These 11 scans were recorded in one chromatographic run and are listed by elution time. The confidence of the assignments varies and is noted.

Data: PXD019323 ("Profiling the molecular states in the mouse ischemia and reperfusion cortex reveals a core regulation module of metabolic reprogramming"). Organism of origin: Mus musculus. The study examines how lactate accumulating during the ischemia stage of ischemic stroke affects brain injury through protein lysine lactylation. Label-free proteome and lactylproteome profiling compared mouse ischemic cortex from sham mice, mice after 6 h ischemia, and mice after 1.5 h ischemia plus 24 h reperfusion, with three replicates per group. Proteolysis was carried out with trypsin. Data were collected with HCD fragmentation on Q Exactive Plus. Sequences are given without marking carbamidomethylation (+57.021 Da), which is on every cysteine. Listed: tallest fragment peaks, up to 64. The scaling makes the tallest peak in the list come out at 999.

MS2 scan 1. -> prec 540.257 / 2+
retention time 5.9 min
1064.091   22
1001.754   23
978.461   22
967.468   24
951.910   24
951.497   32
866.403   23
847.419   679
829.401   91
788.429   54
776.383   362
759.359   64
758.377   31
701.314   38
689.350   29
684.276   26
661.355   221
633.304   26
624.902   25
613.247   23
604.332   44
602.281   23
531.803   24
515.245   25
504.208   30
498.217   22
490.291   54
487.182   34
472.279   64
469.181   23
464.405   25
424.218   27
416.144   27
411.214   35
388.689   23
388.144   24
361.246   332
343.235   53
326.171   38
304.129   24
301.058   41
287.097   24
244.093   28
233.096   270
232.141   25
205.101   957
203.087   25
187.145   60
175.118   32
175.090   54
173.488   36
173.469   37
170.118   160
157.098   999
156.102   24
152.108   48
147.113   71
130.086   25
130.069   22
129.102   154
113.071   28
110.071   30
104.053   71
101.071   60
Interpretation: TMADGNEK(+86.04)K, probability 0.90
Peak assignments:
1064.091   22 (?)
1001.754   23 (?)
978.461   22 (y8)
967.468   24 (?)
951.910   24 (?)
951.497   32 (?)
866.403   23 (?)
847.419   679 (y7)
829.401   91 (y7-18)
788.429   54 (?)
776.383   362 (y6)
759.359   64 (y6-17)
758.377   31 (y6-18)
701.314   38 (?)
689.350   29 (?)
684.276   26 (?)
661.355   221 (y5)
633.304   26 (?)
624.902   25 (?)
613.247   23 (?)
604.332   44 (y4)
602.281   23 (?)
531.803   24 (?)
515.245   25 (internal GNEK(+86.04))
504.208   30 (?)
498.217   22 (?)
490.291   54 (y3)
487.182   34 (?)
472.279   64 (y3-18)
469.181   23 (?)
464.405   25 (?)
424.218   27 (y7(2+))
416.144   27 (internal DGNE)
411.214   35 (?)
388.689   23 (?)
388.144   24 (?)
361.246   332 (y2)
343.235   53 (y2-18)
326.171   38 (?)
304.129   24 (?)
301.058   41 (?)
287.097   24 (internal DGN)
244.093   28 (internal NE)
233.096   270 (b2)
232.141   25 (?)
205.101   957 (a2)
203.087   25 (internal MA)
187.145   60 (?)
175.118   32 (?)
175.090   54 (internal MA-28)
173.488   36 (?)
173.469   37 (?)
170.118   160 (?)
157.098   999 (?)
156.102   24 (?)
152.108   48 (?)
147.113   71 (y1)
130.086   25 (y1-17)
130.069   22 (?)
129.102   154 (y1-18)
113.071   28 (?)
110.071   30 (?)
104.053   71 (immonium M)
101.071   60 (?)

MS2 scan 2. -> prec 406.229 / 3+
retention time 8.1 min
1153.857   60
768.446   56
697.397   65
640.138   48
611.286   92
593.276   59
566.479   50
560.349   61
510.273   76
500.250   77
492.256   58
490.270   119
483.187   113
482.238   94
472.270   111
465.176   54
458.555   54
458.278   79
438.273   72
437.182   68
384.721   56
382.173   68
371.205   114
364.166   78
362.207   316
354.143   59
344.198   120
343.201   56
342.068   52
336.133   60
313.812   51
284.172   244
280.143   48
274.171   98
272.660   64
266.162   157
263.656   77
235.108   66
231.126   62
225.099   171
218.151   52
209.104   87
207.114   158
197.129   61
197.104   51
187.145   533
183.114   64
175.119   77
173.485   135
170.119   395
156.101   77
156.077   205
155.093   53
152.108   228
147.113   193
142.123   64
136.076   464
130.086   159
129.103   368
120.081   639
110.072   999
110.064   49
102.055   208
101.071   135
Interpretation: TIYAAHK(+86.04)QAK, probability 0.75
Peak assignments:
1153.857   60 (?)
768.446   56 (y6)
697.397   65 (y5)
640.138   48 (?)
611.286   92 (?)
593.276   59 (?)
566.479   50 (?)
560.349   61 (y4)
510.273   76 (?)
500.250   77 (?)
492.256   58 (?)
490.270   119 (?)
483.187   113 (?)
482.238   94 (?)
472.270   111 (?)
465.176   54 (?)
458.555   54 (?)
458.278   79 (?)
438.273   72 (?)
437.182   68 (?)
384.721   56 (y6(2+))
382.173   68 (?)
371.205   114 (?)
364.166   78 (?)
362.207   316 (?)
354.143   59 (?)
344.198   120 (?)
343.201   56 (?)
342.068   52 (?)
336.133   60 (?)
313.812   51 (?)
284.172   244 (?)
280.143   48 (internal AAH)
274.171   98 (?)
272.660   64 (?)
266.162   157 (?)
263.656   77 (?)
235.108   66 (?)
231.126   62 (?)
225.099   171 (?)
218.151   52 (y2)
209.104   87 (?)
207.114   158 (?)
197.129   61 (b2-18)
197.104   51 (?)
187.145   533 (a2)
183.114   64 (?)
175.119   77 (?)
173.485   135 (?)
170.119   395 (?)
156.101   77 (?)
156.077   205 (?)
155.093   53 (?)
152.108   228 (?)
147.113   193 (y1)
142.123   64 (?)
136.076   464 (immonium Y)
130.086   159 (y1-17)
129.103   368 (y1-18)
120.081   639 (?)
110.072   999 (immonium H)
110.064   49 (?)
102.055   208 (?)
101.071   135 (immonium Q)

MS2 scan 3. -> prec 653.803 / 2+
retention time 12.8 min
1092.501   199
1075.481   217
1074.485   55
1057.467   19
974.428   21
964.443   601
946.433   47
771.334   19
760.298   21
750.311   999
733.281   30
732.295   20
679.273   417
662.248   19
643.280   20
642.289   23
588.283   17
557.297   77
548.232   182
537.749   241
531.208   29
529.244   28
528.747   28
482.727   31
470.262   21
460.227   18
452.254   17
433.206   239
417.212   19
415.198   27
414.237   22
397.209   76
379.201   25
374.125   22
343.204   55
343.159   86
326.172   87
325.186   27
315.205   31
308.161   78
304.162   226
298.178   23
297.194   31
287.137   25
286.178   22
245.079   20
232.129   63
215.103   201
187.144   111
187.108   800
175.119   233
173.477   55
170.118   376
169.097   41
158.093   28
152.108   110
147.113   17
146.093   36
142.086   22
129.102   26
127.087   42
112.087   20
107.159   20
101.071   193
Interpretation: DVQK(+86.04)AMDEER, probability 0.90
Peak assignments:
1092.501   199 (y8)
1075.481   217 (y8-17)
1074.485   55 (y8-18)
1057.467   19 (?)
974.428   21 (?)
964.443   601 (y7)
946.433   47 (y7-18)
771.334   19 (?)
760.298   21 (?)
750.311   999 (y6)
733.281   30 (y6-17)
732.295   20 (y6-18)
679.273   417 (y5)
662.248   19 (y5-17)
643.280   20 (?)
642.289   23 (?)
588.283   17 (?)
557.297   77 (b4)
548.232   182 (y4)
537.749   241 (y8-18(2+))
531.208   29 (y4-17)
529.244   28 (?)
528.747   28 (?)
482.727   31 (y7(2+))
470.262   21 (?)
460.227   18 (?)
452.254   17 (?)
433.206   239 (y3)
417.212   19 (?)
415.198   27 (y3-18)
414.237   22 (internal QK(+86.04)A)
397.209   76 (?)
379.201   25 (?)
374.125   22 (?)
343.204   55 (?)
343.159   86 (b3)
326.172   87 (?)
325.186   27 (?)
315.205   31 (?)
308.161   78 (?)
304.162   226 (y2)
298.178   23 (?)
297.194   31 (?)
287.137   25 (y2-17)
286.178   22 (internal K(+86.04)A)
245.079   20 (internal DE)
232.129   63 (?)
215.103   201 (b2)
187.144   111 (?)
187.108   800 (a2)
175.119   233 (y1)
173.477   55 (?)
170.118   376 (?)
169.097   41 (?)
158.093   28 (y1-17)
152.108   110 (?)
147.113   17 (?)
146.093   36 (?)
142.086   22 (?)
129.102   26 (?)
127.087   42 (?)
112.087   20 (immonium R-17)
107.159   20 (?)
101.071   193 (immonium Q)

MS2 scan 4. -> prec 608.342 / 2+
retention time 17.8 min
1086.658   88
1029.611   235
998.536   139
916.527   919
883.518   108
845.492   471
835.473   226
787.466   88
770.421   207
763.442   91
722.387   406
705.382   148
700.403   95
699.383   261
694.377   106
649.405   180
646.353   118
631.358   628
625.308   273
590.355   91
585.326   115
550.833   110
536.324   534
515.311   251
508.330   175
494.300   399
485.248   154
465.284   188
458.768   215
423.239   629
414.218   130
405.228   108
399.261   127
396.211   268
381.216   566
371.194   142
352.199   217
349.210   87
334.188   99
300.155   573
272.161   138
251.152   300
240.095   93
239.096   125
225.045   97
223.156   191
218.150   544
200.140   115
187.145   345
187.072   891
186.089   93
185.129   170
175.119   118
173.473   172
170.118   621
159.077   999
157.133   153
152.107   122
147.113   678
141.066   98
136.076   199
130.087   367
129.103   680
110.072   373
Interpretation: DALAK(+86.04)HIYAK, probability 0.90
Peak assignments:
1086.658   88 (?)
1029.611   235 (y8)
998.536   139 (b8)
916.527   919 (y7)
883.518   108 (?)
845.492   471 (y6)
835.473   226 (b7)
787.466   88 (?)
770.421   207 (?)
763.442   91 (?)
722.387   406 (b6)
705.382   148 (?)
700.403   95 (?)
699.383   261 (?)
694.377   106 (?)
649.405   180 (?)
646.353   118 (?)
631.358   628 (y5)
625.308   273 (?)
590.355   91 (?)
585.326   115 (b5)
550.833   110 (y9(2+))
536.324   534 (internal LAK(+86.04)H)
515.311   251 (y8(2+))
508.330   175 (?)
494.300   399 (y4)
485.248   154 (?)
465.284   188 (internal K(+86.04)HI)
458.768   215 (y7(2+))
423.239   629 (internal AK(+86.04)H)
414.218   130 (internal HIY)
405.228   108 (?)
399.261   127 (internal LAK(+86.04))
396.211   268 (?)
381.216   566 (y3)
371.194   142 (b4)
352.199   217 (internal K(+86.04)H)
349.210   87 (?)
334.188   99 (?)
300.155   573 (b3)
272.161   138 (a3)
251.152   300 (internal HI)
240.095   93 (?)
239.096   125 (?)
225.045   97 (?)
223.156   191 (internal HI-28)
218.150   544 (y2)
200.140   115 (y2-18)
187.145   345 (?)
187.072   891 (b2)
186.089   93 (?)
185.129   170 (internal AL)
175.119   118 (?)
173.473   172 (?)
170.118   621 (?)
159.077   999 (a2)
157.133   153 (internal AL-28)
152.107   122 (?)
147.113   678 (y1)
141.066   98 (?)
136.076   199 (immonium Y)
130.087   367 (y1-17)
129.103   680 (y1-18)
110.072   373 (immonium H)

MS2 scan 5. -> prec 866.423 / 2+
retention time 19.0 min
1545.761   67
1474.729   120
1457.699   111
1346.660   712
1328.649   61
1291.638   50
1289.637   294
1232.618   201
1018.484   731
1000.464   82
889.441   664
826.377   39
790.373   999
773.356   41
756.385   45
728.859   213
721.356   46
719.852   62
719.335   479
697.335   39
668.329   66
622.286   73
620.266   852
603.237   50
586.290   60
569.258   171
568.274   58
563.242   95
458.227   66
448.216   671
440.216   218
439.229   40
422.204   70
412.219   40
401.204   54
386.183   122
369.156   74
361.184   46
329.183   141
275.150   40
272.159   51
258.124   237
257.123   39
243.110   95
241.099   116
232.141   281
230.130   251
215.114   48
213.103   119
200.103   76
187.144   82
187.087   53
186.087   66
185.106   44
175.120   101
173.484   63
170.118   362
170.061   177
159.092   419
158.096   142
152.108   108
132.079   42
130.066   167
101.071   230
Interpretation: WAQGGK(+86.04)EVAVGDSEGR, probability 0.90
Peak assignments:
1545.761   67 (y15)
1474.729   120 (y14)
1457.699   111 (y14-17)
1346.660   712 (y13)
1328.649   61 (y13-18)
1291.638   50 (?)
1289.637   294 (y12)
1232.618   201 (y11)
1018.484   731 (y10)
1000.464   82 (y10-18)
889.441   664 (y9)
826.377   39 (b7-17)
790.373   999 (y8)
773.356   41 (?)
756.385   45 (?)
728.859   213 (y14-18(2+))
721.356   46 (?)
719.852   62 (?)
719.335   479 (y7)
697.335   39 (b6-17)
668.329   66 (?)
622.286   73 (?)
620.266   852 (y6)
603.237   50 (y6-17)
586.290   60 (?)
569.258   171 (?)
568.274   58 (?)
563.242   95 (y5)
458.227   66 (internal GGK(+86.04)E)
448.216   671 (y4)
440.216   218 (?)
439.229   40 (?)
422.204   70 (?)
412.219   40 (?)
401.204   54 (internal GK(+86.04)E)
386.183   122 (b3)
369.156   74 (b3-17)
361.184   46 (y3)
329.183   141 (internal GGK(+86.04))
275.150   40 (?)
272.159   51 (internal GK(+86.04))
258.124   237 (b2)
257.123   39 (internal AQG)
243.110   95 (internal QGG)
241.099   116 (?)
232.141   281 (y2)
230.130   251 (a2)
215.114   48 (y2-17)
213.103   119 (?)
200.103   76 (internal AQ)
187.144   82 (?)
187.087   53 (?)
186.087   66 (internal QG)
185.106   44 (?)
175.120   101 (y1)
173.484   63 (?)
170.118   362 (?)
170.061   177 (?)
159.092   419 (immonium W)
158.096   142 (?)
152.108   108 (?)
132.079   42 (?)
130.066   167 (?)
101.071   230 (immonium Q)

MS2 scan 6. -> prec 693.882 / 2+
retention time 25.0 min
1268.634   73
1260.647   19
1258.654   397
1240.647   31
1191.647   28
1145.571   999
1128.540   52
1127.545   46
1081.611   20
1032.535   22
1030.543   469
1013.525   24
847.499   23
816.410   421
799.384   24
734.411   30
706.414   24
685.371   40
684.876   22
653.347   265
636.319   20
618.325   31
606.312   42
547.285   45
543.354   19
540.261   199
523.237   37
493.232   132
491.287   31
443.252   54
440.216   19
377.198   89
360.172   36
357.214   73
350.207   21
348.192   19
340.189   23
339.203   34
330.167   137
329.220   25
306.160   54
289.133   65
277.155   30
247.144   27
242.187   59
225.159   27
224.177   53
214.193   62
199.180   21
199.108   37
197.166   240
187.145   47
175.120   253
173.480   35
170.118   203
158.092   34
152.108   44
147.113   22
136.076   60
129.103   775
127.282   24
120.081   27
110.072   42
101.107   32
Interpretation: KIDK(+86.04)YLYAMR, probability 0.90
Peak assignments:
1268.634   73 (?)
1260.647   19 (?)
1258.654   397 (y9)
1240.647   31 (y9-18)
1191.647   28 (?)
1145.571   999 (y8)
1128.540   52 (y8-17)
1127.545   46 (?)
1081.611   20 (?)
1032.535   22 (?)
1030.543   469 (y7)
1013.525   24 (y7-17)
847.499   23 (b6)
816.410   421 (y6)
799.384   24 (y6-17)
734.411   30 (b5)
706.414   24 (a5)
685.371   40 (prec-17(2+))
684.876   22 (prec-18(2+))
653.347   265 (y5)
636.319   20 (y5-17)
618.325   31 (?)
606.312   42 (internal IDK(+86.04)Y)
547.285   45 (?)
543.354   19 (?)
540.261   199 (y4)
523.237   37 (y4-17)
493.232   132 (internal DK(+86.04)Y)
491.287   31 (internal K(+86.04)YL)
443.252   54 (internal IDK(+86.04))
440.216   19 (internal YLY)
377.198   89 (y3)
360.172   36 (y3-17)
357.214   73 (b3)
350.207   21 (?)
348.192   19 (internal LYA)
340.189   23 (b3-17)
339.203   34 (b3-18)
330.167   137 (internal DK(+86.04))
329.220   25 (a3)
306.160   54 (y2)
289.133   65 (y2-17)
277.155   30 (internal YL)
247.144   27 (?)
242.187   59 (b2)
225.159   27 (b2-17)
224.177   53 (b2-18)
214.193   62 (a2)
199.180   21 (?)
199.108   37 (?)
197.166   240 (?)
187.145   47 (?)
175.120   253 (y1)
173.480   35 (?)
170.118   203 (?)
158.092   34 (y1-17)
152.108   44 (?)
147.113   22 (?)
136.076   60 (immonium Y)
129.103   775 (?)
127.282   24 (?)
120.081   27 (?)
110.072   42 (?)
101.107   32 (a1)

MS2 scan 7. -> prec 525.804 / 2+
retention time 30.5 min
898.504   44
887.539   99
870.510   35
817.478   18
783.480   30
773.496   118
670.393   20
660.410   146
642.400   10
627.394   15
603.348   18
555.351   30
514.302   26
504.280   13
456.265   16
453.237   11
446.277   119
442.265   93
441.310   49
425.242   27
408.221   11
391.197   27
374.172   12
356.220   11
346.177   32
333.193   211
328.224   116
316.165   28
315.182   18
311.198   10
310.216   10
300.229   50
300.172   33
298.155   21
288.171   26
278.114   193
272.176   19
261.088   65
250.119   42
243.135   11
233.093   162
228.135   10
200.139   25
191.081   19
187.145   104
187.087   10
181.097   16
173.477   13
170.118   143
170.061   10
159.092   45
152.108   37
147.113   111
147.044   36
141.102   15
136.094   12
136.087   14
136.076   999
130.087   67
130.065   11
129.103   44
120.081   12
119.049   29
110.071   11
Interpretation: YNIK(+86.04)LWK, probability 0.90
Peak assignments:
898.504   44 (?)
887.539   99 (y6)
870.510   35 (y6-17)
817.478   18 (?)
783.480   30 (?)
773.496   118 (y5)
670.393   20 (?)
660.410   146 (y4)
642.400   10 (y4-18)
627.394   15 (?)
603.348   18 (?)
555.351   30 (internal NIK(+86.04)L)
514.302   26 (internal K(+86.04)LW)
504.280   13 (?)
456.265   16 (?)
453.237   11 (?)
446.277   119 (y3)
442.265   93 (internal NIK(+86.04))
441.310   49 (internal IK(+86.04)L)
425.242   27 (?)
408.221   11 (?)
391.197   27 (b3)
374.172   12 (b3-17)
356.220   11 (?)
346.177   32 (?)
333.193   211 (y2)
328.224   116 (internal IK(+86.04))
316.165   28 (y2-17)
315.182   18 (y2-18)
311.198   10 (?)
310.216   10 (?)
300.229   50 (internal IK(+86.04)-28)
300.172   33 (internal LW)
298.155   21 (?)
288.171   26 (?)
278.114   193 (b2)
272.176   19 (internal LW-28)
261.088   65 (b2-17)
250.119   42 (a2)
243.135   11 (?)
233.093   162 (?)
228.135   10 (internal NI)
200.139   25 (internal NI-28)
191.081   19 (?)
187.145   104 (?)
187.087   10 (?)
181.097   16 (?)
173.477   13 (?)
170.118   143 (?)
170.061   10 (?)
159.092   45 (immonium W)
152.108   37 (?)
147.113   111 (y1)
147.044   36 (?)
141.102   15 (?)
136.094   12 (?)
136.087   14 (?)
136.076   999 (immonium Y)
130.087   67 (y1-17)
130.065   11 (?)
129.103   44 (y1-18)
120.081   12 (?)
119.049   29 (?)
110.071   11 (?)

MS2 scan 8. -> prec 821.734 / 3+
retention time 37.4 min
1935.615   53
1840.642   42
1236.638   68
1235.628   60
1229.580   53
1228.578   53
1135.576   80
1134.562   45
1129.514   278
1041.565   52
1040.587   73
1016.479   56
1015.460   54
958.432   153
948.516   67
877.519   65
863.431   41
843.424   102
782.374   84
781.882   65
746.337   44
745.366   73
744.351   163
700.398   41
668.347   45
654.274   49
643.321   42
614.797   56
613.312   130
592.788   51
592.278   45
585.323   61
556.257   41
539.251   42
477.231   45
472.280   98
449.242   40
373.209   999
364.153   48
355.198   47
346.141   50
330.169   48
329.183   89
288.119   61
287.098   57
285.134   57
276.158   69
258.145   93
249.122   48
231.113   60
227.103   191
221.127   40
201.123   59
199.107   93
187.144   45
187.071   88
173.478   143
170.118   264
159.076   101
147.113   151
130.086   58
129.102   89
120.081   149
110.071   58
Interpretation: GGK(+86.04)FHMVDGNVTGEFTDLVPEK, probability 0.90
Peak assignments:
1935.615   53 (?)
1840.642   42 (?)
1236.638   68 (y11 isotope)
1235.628   60 (y11)
1229.580   53 (b11 isotope)
1228.578   53 (b11)
1135.576   80 (?)
1134.562   45 (y10)
1129.514   278 (b10)
1041.565   52 (?)
1040.587   73 (?)
1016.479   56 (?)
1015.460   54 (b9)
958.432   153 (b8)
948.516   67 (y8)
877.519   65 (?)
863.431   41 (?)
843.424   102 (b7)
782.374   84 (?)
781.882   65 (?)
746.337   44 (?)
745.366   73 (?)
744.351   163 (b6)
700.398   41 (y6)
668.347   45 (?)
654.274   49 (?)
643.321   42 (?)
614.797   56 (b11(2+))
613.312   130 (b5)
592.788   51 (?)
592.278   45 (?)
585.323   61 (?)
556.257   41 (b10-18(2+))
539.251   42 (?)
477.231   45 (?)
472.280   98 (y4)
449.242   40 (?)
373.209   999 (y3)
364.153   48 (internal FTD)
355.198   47 (y3-18)
346.141   50 (internal FTD-18)
330.169   48 (internal TDL)
329.183   89 (b3)
288.119   61 (internal TGE)
287.098   57 (internal DGN)
285.134   57 (internal FH)
276.158   69 (y2)
258.145   93 (y2-18)
249.122   48 (internal FT)
231.113   60 (internal FT-18)
227.103   191 (internal PE)
221.127   40 (internal FT-28)
201.123   59 (internal VT)
199.107   93 (internal PE-28)
187.144   45 (?)
187.071   88 (internal GE)
173.478   143 (?)
170.118   264 (?)
159.076   101 (internal TG)
147.113   151 (y1)
130.086   58 (y1-17)
129.102   89 (y1-18)
120.081   149 (immonium F)
110.071   58 (immonium H)

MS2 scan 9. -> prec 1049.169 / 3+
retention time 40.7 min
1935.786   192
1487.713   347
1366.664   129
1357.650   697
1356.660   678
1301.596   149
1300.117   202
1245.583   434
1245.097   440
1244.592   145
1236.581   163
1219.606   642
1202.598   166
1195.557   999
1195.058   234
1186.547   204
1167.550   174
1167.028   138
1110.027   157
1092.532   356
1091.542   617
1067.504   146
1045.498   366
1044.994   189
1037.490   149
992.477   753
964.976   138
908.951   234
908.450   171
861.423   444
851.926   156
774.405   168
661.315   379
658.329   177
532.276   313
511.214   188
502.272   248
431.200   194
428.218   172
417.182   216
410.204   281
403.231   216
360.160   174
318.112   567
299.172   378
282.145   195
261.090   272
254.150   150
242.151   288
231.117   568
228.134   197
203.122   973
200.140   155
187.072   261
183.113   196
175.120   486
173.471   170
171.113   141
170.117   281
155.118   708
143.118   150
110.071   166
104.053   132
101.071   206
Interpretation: VMEGLQVGNECLNK(+86.04)MHQVMSIEEVER, probability 0.90
Peak assignments:
1935.786   192 (?)
1487.713   347 (y12)
1366.664   129 (?)
1357.650   697 (?)
1356.660   678 (y11)
1301.596   149 (?)
1300.117   202 (y21-17(2+))
1245.583   434 (?)
1245.097   440 (?)
1244.592   145 (y20(2+))
1236.581   163 (?)
1219.606   642 (y10)
1202.598   166 (?)
1195.557   999 (?)
1195.058   234 (y19(2+))
1186.547   204 (b20(2+))
1167.550   174 (?)
1167.028   138 (?)
1110.027   157 (?)
1092.532   356 (?)
1091.542   617 (y9)
1067.504   146 (?)
1045.498   366 (y16(2+) isotope)
1044.994   189 (y16(2+))
1037.490   149 (?)
992.477   753 (y8)
964.976   138 (y15(2+))
908.951   234 (y14(2+) isotope)
908.450   171 (y14(2+))
861.423   444 (y7)
851.926   156 (?)
774.405   168 (y6)
661.315   379 (y5)
658.329   177 (b6)
532.276   313 (y4)
511.214   188 (?)
502.272   248 (?)
431.200   194 (internal MEGL)
428.218   172 (internal EGLQ)
417.182   216 (b4)
410.204   281 (?)
403.231   216 (y3)
360.160   174 (b3)
318.112   567 (internal MEG)
299.172   378 (internal GLQ)
282.145   195 (?)
261.090   272 (internal ME)
254.150   150 (?)
242.151   288 (internal LQ)
231.117   568 (b2)
228.134   197 (internal QV)
203.122   973 (a2)
200.140   155 (internal QV-28)
187.072   261 (internal EG)
183.113   196 (?)
175.120   486 (y1)
173.471   170 (?)
171.113   141 (internal GL)
170.117   281 (?)
155.118   708 (?)
143.118   150 (internal GL-28)
110.071   166 (immonium H)
104.053   132 (immonium M)
101.071   206 (immonium Q)

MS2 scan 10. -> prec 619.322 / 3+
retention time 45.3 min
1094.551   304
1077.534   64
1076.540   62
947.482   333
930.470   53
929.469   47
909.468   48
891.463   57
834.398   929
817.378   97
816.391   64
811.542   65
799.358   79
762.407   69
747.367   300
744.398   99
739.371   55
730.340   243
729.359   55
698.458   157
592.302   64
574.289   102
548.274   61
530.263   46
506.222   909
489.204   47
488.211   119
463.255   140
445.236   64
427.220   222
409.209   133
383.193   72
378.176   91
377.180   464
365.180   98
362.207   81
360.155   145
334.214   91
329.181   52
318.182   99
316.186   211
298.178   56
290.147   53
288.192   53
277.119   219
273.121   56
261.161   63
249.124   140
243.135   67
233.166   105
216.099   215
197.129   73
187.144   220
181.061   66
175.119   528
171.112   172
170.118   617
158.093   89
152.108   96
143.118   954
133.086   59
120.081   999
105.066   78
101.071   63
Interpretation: GIFETK(+86.04)FLSQIESDR, probability 0.90
Peak assignments:
1094.551   304 (y9)
1077.534   64 (y9-17)
1076.540   62 (y9-18)
947.482   333 (y8)
930.470   53 (y8-18 isotope)
929.469   47 (y8-18)
909.468   48 (b7)
891.463   57 (b7-18)
834.398   929 (y7)
817.378   97 (y7-17)
816.391   64 (y7-18)
811.542   65 (?)
799.358   79 (?)
762.407   69 (b6)
747.367   300 (y6)
744.398   99 (b6-18)
739.371   55 (?)
730.340   243 (y6-17)
729.359   55 (y6-18)
698.458   157 (?)
592.302   64 (internal FETK(+86.04))
574.289   102 (?)
548.274   61 (b5)
530.263   46 (b5-18)
506.222   909 (y4)
489.204   47 (?)
488.211   119 (y4-18)
463.255   140 (internal TK(+86.04)F)
445.236   64 (?)
427.220   222 (?)
409.209   133 (?)
383.193   72 (?)
378.176   91 (?)
377.180   464 (y3)
365.180   98 (y6-18(2+))
362.207   81 (internal K(+86.04)F)
360.155   145 (y3-17)
334.214   91 (internal K(+86.04)F-28)
329.181   52 (internal LSQ)
318.182   99 (b3)
316.186   211 (internal TK(+86.04))
298.178   56 (internal TK(+86.04)-18)
290.147   53 (y2)
288.192   53 (internal TK(+86.04)-28)
277.119   219 (internal FE)
273.121   56 (y2-17)
261.161   63 (internal IF)
249.124   140 (internal FE-28)
243.135   67 (internal IE)
233.166   105 (internal IF-28)
216.099   215 (internal SQ)
197.129   73 (?)
187.144   220 (?)
181.061   66 (?)
175.119   528 (y1)
171.112   172 (b2)
170.118   617 (?)
158.093   89 (y1-17)
152.108   96 (?)
143.118   954 (a2)
133.086   59 (?)
120.081   999 (immonium F)
105.066   78 (?)
101.071   63 (immonium Q)

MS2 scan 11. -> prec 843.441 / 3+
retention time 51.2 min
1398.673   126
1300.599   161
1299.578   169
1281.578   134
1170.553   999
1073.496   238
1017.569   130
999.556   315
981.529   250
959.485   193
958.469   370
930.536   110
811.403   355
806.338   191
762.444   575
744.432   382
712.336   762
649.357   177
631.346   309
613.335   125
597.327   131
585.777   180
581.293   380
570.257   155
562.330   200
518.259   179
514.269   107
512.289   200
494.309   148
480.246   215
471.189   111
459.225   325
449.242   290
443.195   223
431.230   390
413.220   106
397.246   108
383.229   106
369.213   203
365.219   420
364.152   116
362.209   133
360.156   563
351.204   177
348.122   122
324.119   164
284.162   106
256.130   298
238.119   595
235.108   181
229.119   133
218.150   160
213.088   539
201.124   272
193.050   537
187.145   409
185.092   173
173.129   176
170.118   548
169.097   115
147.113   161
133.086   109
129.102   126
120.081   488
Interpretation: ISFK(+86.04)SLPASLVEPDFVMTDFAK, probability 0.90
Peak assignments:
1398.673   126 (y12)
1300.599   161 (?)
1299.578   169 (y11)
1281.578   134 (y11-18)
1170.553   999 (y10)
1073.496   238 (y9)
1017.569   130 (b9)
999.556   315 (b9-18)
981.529   250 (?)
959.485   193 (?)
958.469   370 (y8)
930.536   110 (b8)
811.403   355 (y7)
806.338   191 (?)
762.444   575 (b6)
744.432   382 (b6-18)
712.336   762 (y6)
649.357   177 (b5)
631.346   309 (b5-18)
613.335   125 (?)
597.327   131 (internal PASLVE)
585.777   180 (y10(2+))
581.293   380 (y5)
570.257   155 (?)
562.330   200 (b4)
518.259   179 (?)
514.269   107 (?)
512.289   200 (?)
494.309   148 (?)
480.246   215 (y4)
471.189   111 (?)
459.225   325 (internal PDFV)
449.242   290 (internal SFK(+86.04))
443.195   223 (?)
431.230   390 (internal SFK(+86.04)-18)
413.220   106 (?)
397.246   108 (?)
383.229   106 (?)
369.213   203 (internal SLPA)
365.219   420 (y3)
364.152   116 (internal TDF)
362.209   133 (internal FK(+86.04))
360.156   563 (internal PDF)
351.204   177 (?)
348.122   122 (internal MTD)
324.119   164 (?)
284.162   106 (?)
256.130   298 (internal PAS)
238.119   595 (internal PAS-18)
235.108   181 (internal SF)
229.119   133 (internal VE)
218.150   160 (y2)
213.088   539 (internal PD)
201.124   272 (b2)
193.050   537 (?)
187.145   409 (?)
185.092   173 (internal PD-28)
173.129   176 (a2)
170.118   548 (?)
169.097   115 (internal PA)
147.113   161 (y1)
133.086   109 (?)
129.102   126 (y1-18)
120.081   488 (immonium F)